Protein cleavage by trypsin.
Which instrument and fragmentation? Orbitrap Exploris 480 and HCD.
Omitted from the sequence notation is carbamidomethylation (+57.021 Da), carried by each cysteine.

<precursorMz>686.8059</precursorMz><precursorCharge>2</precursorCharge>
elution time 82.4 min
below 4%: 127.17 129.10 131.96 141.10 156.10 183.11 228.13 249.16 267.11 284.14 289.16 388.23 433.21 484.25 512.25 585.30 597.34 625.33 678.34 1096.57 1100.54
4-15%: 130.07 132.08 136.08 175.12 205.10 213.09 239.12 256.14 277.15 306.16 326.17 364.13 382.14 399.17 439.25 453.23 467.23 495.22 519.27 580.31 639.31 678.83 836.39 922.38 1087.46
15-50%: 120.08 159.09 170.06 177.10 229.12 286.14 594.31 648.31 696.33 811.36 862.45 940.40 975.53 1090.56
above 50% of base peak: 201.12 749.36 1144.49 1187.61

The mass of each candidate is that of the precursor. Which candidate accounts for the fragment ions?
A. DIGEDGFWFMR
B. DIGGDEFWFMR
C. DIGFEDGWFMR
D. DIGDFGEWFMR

C, namely DIGFEDGWFMR.

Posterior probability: 99%
Peaks accounted for: 120.08 -> immonium F, 159.09 -> immonium W, 175.12 -> y1, 177.10 -> GF-CO internal, 201.12 -> a2, 205.10 -> GF internal, 229.12 -> b2, 286.14 -> b3, 306.16 -> y2, 433.21 -> b4, 453.23 -> y3, 639.31 -> y4, 696.33 -> y5, 811.36 -> y6, 922.38 -> y7-H2O, 940.40 -> y7, 1087.46 -> y8, 1144.49 -> y9
Probably co-isolated: WPDLLTEMVNR, 2+, precursor 687.35. Ions: 284.14 -> b2, 289.16 -> y2, 388.23 -> y3, 399.17 -> b3, 512.25 -> b4, 519.27 -> y4, 625.33 -> b5, 648.31 -> y5, 749.36 -> y6, 862.45 -> y7, 975.53 -> y8, 1090.56 -> y9, 1187.61 -> y10